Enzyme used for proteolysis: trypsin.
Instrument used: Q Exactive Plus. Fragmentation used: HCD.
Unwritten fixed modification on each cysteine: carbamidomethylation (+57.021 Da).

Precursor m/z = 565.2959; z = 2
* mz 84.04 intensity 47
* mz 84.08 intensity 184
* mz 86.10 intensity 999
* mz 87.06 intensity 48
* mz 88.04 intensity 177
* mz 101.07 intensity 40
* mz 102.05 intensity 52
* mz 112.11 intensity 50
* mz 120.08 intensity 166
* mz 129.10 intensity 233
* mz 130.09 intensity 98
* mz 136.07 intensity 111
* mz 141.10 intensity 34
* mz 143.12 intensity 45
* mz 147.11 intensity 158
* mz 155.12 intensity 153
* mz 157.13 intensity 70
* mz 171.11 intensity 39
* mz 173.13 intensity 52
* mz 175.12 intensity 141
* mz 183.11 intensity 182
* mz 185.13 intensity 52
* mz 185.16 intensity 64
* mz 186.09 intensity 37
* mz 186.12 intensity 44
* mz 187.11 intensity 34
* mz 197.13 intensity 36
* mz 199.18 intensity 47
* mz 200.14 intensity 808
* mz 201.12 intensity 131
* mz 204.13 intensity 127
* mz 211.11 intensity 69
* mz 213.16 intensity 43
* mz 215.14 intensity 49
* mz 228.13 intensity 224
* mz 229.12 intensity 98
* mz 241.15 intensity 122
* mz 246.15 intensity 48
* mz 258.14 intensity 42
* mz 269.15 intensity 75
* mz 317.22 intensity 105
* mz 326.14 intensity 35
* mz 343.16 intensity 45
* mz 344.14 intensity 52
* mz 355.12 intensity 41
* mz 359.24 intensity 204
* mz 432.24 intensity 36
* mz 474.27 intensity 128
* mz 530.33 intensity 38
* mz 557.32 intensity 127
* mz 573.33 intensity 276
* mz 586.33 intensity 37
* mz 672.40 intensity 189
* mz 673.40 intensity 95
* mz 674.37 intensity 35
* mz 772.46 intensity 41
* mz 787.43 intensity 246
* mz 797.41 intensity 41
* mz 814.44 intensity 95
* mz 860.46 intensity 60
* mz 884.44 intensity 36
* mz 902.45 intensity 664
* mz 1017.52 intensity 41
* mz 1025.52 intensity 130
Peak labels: immonium L/I 86.10, a2 200.14, y8 902.45, y5 573.33, y7 787.43, b2 228.13, y3 359.24, y6 672.40, immonium D 88.04, y1 175.12, int. LD-CO 201.12, y4 474.27, int. LD 229.12, int. IA-CO 157.13, b2-NH3 211.11, int. LDD 344.14, int. IA 185.13, y2 246.15, a1 87.06, b3 343.16, b3-NH3 326.14
Top candidate: NLDDVVDIAR
Conf.: very high
PTMs: none; Chemical formula: C47H80N14O18; Precursor error: -0.2 ppm; Bond coverage: 8 of 9; Precursor neutral mass: 1128.577 Da; Order not shown by the fragments: N1-L2